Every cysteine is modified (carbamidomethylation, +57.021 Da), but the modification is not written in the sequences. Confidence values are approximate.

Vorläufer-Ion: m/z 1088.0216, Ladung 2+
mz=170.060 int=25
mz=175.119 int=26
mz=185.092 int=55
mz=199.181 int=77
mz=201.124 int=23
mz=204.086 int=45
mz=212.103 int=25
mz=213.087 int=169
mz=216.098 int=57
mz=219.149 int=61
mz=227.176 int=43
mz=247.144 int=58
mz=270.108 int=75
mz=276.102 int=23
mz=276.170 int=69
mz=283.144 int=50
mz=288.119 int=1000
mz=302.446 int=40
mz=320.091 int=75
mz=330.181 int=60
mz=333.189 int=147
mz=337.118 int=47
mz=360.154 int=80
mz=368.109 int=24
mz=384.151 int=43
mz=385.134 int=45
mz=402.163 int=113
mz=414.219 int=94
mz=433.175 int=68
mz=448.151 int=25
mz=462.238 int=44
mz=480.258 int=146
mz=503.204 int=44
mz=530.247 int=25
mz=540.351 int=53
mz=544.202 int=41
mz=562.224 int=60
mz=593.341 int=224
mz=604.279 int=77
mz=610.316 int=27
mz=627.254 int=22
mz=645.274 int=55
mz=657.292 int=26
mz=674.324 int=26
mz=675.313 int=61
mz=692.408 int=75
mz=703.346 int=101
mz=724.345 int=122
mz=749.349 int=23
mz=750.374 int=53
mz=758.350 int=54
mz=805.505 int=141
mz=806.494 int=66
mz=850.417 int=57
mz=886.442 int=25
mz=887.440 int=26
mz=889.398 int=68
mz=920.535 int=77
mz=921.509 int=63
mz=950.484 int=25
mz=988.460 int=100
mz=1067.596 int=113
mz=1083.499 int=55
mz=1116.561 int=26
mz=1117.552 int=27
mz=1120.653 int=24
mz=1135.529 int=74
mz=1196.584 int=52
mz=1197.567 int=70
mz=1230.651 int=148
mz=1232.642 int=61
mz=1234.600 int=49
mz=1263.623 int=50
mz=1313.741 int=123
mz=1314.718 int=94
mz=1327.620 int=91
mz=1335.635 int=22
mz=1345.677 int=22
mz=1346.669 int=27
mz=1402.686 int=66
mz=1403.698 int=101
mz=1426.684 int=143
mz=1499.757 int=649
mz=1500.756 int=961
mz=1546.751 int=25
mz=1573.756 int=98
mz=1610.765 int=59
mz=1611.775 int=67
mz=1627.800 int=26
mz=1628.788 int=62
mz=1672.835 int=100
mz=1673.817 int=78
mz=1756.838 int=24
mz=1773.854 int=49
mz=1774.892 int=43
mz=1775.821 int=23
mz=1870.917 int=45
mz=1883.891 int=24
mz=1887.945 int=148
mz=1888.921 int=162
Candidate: YFKPGMPFDLMVFVTNPDG - very strong, 99%
Mods: none
Calculated monoisotopic mass: 2174.0217 Da
Matched intensity: 32%
Cleavages seen: 9 of 18
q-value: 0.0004
Termini: one end was not made by the enzyme
Residues whose order the peaks leave open: Y1-M6, P7-D9, P17-G19
What each peak is: 288.119 (y3 +PDG), 402.163 (y4 +N), 503.204 (y5 +T), 749.349 (y7 +FV), 724.345 (b6), 1083.499 (b9 +PFD), 1196.584 (b10 +L), 1327.620 (b11 +M), 1426.684 (b12 +V), 1573.756 (b13 +F), 1672.835 (b14 +V), 1773.854 (b15 +T), 887.440 (b15^2), 1887.945 (b16 +N), 270.108 (y3-18), 384.151 (y4-18), 385.134 (y4-17), 1756.838 (b15-17), 1870.917 (b16-17), 283.144 (a2), 360.154 (internal-PFD), 414.219 (internal-KPGM), 462.238 (internal-FVTN), 530.247 (internal-PGMPF), 604.279 (internal-PFDLM), 645.274 (internal-PGMPFD), 703.346 (internal-PFDLMV)

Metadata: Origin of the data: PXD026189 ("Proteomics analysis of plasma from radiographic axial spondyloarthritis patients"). Sample from Homo sapiens. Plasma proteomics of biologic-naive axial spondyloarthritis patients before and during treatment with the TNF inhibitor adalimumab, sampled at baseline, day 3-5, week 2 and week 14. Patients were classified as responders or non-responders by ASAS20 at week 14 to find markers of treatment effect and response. Proteins were proteolysed with trypsin. Instrument used: Q Exactive HF.